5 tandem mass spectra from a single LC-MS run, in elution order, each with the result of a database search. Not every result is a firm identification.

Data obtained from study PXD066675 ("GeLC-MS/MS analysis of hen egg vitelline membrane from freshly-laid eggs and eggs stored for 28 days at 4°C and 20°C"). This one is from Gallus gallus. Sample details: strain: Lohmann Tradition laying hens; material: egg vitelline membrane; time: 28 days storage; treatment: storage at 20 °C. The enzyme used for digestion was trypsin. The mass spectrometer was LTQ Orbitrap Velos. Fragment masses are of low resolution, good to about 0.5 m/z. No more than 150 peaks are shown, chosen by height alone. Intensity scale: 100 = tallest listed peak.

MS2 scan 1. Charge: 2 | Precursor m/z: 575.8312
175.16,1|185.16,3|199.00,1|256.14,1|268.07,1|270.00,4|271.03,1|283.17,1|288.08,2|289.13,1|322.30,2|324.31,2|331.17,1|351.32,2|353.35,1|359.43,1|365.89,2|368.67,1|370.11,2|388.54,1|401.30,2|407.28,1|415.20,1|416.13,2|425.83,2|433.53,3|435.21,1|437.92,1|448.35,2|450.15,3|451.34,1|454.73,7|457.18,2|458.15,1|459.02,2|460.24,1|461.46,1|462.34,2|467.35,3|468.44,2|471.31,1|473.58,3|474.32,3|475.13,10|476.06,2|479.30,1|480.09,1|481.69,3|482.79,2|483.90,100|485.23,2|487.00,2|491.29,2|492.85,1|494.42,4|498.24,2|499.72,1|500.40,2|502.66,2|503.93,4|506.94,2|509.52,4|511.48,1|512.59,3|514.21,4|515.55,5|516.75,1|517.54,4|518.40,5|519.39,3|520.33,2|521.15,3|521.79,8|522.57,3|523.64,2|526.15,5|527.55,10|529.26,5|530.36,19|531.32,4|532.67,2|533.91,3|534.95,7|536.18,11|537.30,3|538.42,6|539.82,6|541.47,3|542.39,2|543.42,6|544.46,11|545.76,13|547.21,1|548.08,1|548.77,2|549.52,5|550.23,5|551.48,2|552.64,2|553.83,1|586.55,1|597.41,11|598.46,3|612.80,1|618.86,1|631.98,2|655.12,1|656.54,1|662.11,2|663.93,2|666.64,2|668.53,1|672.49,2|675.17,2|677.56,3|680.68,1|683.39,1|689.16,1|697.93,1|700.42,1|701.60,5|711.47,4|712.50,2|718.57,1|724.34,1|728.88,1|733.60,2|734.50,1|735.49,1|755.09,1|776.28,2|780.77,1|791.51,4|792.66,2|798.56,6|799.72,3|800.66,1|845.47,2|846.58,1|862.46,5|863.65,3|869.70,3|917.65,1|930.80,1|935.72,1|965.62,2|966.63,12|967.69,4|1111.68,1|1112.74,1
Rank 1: PSPASNPVIIR
Conf.: 99%
Not ruled out: none found
Formula: C51H87N15O15
Intensity explained: 35%
Organism: Gallus gallus
Identified fragments:
597.41: y5
711.47: y6
798.56: y7
869.70: y8
966.63: y9
483.90: y9²⁺
527.55: y10²⁺
185.16: b2
475.13: y9-H2O²⁺
536.18: b6-H2O
598.46: y5 isotope
712.50: y6 isotope
799.72: y7 isotope
967.69: y9 isotope

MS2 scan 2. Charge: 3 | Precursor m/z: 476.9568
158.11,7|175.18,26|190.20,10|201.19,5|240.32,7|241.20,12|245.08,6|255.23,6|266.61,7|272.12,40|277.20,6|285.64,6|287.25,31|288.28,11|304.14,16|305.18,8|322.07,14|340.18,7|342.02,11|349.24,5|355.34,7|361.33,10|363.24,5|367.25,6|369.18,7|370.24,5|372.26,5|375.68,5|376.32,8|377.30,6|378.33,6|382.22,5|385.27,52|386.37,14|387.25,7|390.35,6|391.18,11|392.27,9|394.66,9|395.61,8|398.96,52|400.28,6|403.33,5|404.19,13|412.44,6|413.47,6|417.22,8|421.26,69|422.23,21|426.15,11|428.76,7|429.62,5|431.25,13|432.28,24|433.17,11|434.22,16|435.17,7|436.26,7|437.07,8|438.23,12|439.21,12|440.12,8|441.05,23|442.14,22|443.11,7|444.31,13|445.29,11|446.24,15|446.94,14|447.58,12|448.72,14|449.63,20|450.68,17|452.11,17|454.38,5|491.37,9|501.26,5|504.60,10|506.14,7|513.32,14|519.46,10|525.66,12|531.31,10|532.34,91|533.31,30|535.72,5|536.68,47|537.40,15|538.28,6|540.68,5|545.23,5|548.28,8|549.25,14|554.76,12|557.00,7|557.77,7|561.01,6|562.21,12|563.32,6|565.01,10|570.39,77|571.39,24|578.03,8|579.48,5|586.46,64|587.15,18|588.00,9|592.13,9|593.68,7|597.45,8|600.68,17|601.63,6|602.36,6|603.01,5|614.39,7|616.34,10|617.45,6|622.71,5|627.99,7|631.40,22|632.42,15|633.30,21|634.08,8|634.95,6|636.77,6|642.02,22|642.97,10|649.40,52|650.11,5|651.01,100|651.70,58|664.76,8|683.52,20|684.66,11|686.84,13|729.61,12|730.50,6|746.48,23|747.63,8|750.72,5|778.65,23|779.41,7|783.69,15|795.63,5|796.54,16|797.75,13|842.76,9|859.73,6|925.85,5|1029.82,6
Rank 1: KEVFELLK(+57.02)IPR
Conf.: 75%
Not ruled out: another sequence or form 25%
Identified fragments:
175.18: y1
272.12: y2
385.27: y3
570.39: y4
683.52: y5
796.54: y6
398.96: y6²⁺
536.68: y8²⁺
586.46: y9²⁺
651.01: y10²⁺
633.30: b5
746.48: b6
158.11: y1-NH3
367.25: y3-H2O
340.18: b3-NH3
421.26: b7-H2O²⁺
386.37: y3 isotope
571.39: y4 isotope
684.66: y5 isotope
747.63: b6 isotope

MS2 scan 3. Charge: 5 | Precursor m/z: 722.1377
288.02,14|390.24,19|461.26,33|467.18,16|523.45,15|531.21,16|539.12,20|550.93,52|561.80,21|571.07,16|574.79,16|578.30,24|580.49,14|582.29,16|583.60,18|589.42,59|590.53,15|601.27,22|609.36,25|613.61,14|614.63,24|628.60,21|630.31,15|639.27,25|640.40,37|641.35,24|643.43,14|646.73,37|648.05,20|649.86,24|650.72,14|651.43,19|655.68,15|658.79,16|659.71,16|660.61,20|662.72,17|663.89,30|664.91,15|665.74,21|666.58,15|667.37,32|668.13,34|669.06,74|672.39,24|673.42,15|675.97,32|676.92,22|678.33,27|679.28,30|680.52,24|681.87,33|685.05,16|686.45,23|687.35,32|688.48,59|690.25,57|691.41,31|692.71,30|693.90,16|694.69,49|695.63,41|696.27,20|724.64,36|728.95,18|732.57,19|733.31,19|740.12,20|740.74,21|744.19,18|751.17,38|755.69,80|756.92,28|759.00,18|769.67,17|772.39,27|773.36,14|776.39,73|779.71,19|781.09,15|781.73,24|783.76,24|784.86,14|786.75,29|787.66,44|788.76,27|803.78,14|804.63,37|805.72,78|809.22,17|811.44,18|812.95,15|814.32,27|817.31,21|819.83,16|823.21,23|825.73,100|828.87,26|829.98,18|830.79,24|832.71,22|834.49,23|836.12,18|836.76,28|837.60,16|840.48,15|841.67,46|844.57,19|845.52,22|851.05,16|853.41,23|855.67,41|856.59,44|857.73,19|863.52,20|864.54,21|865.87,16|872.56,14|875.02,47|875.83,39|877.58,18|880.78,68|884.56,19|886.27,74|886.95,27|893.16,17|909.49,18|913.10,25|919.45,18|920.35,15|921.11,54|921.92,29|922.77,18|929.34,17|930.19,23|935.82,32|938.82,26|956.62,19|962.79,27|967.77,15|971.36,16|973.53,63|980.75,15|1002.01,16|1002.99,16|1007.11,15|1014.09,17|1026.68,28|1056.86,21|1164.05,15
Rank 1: HGLDNYRGYSLGNW(+15.99)VC(+57.02)AAKFESNFNTQATNR
Conf.: 55%
Not ruled out: H(+15.99)GLDNYRGYSLGNWVC(+57.02)AAKFESNFNTQATNR 15%; another sequence or form 30%
Identified fragments, assuming the first:
390.24: y3
461.26: y4
589.42: y5
690.25: y6
804.63: y7
930.19: y16²⁺
856.59: b7
724.64: b13²⁺
825.73: b14²⁺
875.02: b15²⁺
776.39: b20³⁺
973.53: b25³⁺
590.53: y5 isotope
691.41: y6 isotope
857.73: b7 isotope

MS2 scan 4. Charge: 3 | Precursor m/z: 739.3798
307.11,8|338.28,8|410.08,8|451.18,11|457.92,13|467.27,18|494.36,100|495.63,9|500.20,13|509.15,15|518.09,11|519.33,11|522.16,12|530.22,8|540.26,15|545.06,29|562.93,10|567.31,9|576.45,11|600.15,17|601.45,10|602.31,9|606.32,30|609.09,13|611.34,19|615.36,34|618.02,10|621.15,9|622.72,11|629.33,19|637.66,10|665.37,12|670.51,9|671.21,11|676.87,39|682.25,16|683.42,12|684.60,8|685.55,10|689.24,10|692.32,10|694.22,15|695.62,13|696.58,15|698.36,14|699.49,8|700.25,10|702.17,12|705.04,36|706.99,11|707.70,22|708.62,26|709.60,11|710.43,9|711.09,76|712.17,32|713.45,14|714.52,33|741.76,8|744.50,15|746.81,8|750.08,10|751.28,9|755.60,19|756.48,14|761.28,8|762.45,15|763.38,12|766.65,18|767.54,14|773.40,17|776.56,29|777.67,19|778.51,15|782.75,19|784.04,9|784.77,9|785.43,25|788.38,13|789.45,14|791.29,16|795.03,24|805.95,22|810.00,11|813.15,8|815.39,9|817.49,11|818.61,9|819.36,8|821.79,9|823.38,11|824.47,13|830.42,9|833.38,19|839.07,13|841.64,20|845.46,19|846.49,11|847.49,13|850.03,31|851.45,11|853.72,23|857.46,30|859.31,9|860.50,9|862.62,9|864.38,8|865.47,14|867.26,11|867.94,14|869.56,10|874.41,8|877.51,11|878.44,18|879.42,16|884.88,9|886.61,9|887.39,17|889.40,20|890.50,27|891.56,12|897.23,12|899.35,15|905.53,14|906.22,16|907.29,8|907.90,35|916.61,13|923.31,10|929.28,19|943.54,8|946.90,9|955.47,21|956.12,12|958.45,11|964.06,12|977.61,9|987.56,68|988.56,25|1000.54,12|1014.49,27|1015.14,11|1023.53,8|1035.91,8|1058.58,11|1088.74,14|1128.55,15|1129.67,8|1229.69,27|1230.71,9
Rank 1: AVTLDESGGGLQTPGGGLSLVC(+57.02)K
Conf.: 99%
Not ruled out: none found
Formula: C93H158N26O34S
Intensity explained: 30%
Identified fragments:
307.11: y2
519.33: y4
606.32: y5
776.56: y7
833.38: y8
890.50: y9
987.56: y10
494.36: y10²⁺
545.06: y11²⁺
609.09: y12²⁺
665.37: y13²⁺
916.61: y19²⁺
1023.53: y21²⁺
500.20: b5
629.33: b6
773.40: b8
830.42: b9
887.39: b10
1000.54: b11
1128.55: b12
1229.69: b13
615.36: b13²⁺
692.32: b15²⁺
805.95: b18²⁺
906.22: b20²⁺
955.47: b21²⁺
1035.91: b22²⁺
611.34: b6-H2O
698.36: b7-H2O
777.67: y7 isotope
891.56: y9 isotope
988.56: y10 isotope
1129.67: b12 isotope
1230.71: b13 isotope

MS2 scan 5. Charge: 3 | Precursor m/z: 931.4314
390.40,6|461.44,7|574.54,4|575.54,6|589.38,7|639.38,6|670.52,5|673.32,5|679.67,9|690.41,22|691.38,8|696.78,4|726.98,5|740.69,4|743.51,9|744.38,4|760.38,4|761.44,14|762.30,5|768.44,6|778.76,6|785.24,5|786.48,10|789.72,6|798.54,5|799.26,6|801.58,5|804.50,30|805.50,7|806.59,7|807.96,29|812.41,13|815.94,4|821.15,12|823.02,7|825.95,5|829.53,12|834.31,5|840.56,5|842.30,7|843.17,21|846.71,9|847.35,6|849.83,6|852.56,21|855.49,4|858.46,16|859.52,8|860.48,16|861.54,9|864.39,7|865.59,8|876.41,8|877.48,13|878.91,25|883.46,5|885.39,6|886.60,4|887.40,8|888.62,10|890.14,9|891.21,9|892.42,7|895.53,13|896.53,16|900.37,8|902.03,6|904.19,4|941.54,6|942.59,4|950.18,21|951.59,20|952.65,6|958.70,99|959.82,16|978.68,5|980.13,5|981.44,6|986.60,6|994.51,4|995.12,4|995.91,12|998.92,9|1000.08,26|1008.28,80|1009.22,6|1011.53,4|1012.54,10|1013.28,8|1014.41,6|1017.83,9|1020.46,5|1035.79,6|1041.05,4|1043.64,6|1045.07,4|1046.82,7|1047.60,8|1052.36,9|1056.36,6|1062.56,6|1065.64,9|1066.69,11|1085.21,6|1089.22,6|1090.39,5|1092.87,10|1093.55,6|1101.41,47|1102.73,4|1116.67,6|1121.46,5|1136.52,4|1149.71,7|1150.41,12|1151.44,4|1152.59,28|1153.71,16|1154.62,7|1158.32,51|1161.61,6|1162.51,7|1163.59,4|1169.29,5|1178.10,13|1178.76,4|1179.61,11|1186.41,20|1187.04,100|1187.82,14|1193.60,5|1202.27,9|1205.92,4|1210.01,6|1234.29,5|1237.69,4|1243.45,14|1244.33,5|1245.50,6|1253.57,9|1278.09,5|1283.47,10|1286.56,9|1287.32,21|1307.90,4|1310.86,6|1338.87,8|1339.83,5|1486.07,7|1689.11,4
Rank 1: GYSLGNWVC(+57.02)AAKFE(+57.02)SNFNTQATNR
Conf.: 55%
Not ruled out: GYSLGNWVC(+57.02)AAK(+57.02)FESNFNTQATNR 35%
Organism: Gallus gallus
Identified fragments, assuming the first:
390.40: y3
461.44: y4
589.38: y5
690.41: y6
804.50: y7
951.59: y8
1065.64: y9
1152.59: y10
743.51: y12²⁺
843.17: y14²⁺
878.91: y15²⁺
958.70: y16²⁺
1008.28: y17²⁺
1101.41: y18²⁺
1158.32: y19²⁺
1187.04: y20²⁺
1243.45: y21²⁺
1286.56: y22²⁺
858.46: y22³⁺
877.48: b8
1179.61: b11
821.15: b14²⁺
1052.36: b18²⁺
1202.27: b21²⁺
786.48: y7-H2O
1047.60: y9-H2O
761.44: b7-NH3
860.48: b8-NH3
1161.61: b11-H2O
691.38: y6 isotope
762.30: b7-NH3 isotope
805.50: y7 isotope
861.54: b8-NH3 isotope
952.65: y8 isotope
1153.71: y10 isotope